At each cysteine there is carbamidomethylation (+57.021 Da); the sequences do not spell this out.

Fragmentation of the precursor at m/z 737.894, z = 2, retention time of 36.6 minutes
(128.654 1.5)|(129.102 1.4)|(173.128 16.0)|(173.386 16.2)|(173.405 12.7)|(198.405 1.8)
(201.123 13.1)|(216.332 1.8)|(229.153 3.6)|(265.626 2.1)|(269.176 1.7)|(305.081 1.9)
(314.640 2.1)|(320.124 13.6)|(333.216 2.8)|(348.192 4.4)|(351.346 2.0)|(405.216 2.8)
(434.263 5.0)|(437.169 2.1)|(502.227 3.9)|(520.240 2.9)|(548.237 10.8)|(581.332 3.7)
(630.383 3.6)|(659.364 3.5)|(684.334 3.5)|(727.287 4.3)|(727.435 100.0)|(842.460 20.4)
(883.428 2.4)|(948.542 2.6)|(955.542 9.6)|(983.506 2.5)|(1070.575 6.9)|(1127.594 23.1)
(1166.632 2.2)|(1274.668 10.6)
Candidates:
1) SFLGGFAAIDAHLR - low
2) SLFGGFAAIDAHLR - very low
Two adjacent residues could be the other way round.
Measured neutral mass: 1473.773 Da
Ion assignments (first sequence): b3 = 348.192, b4 = 405.216, y10 = 1070.575, y11 = 1127.594

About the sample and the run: The biological material was derived from Ferrimicrobium acidiphilum DSM 19497. Experimental condition: run type: fraction series; strain: DSM 19497; material: cells; fraction: basic reverse phase fraction 10. Digest: trypsin. Fragmentation: HCD; instrument: Orbitrap Fusion.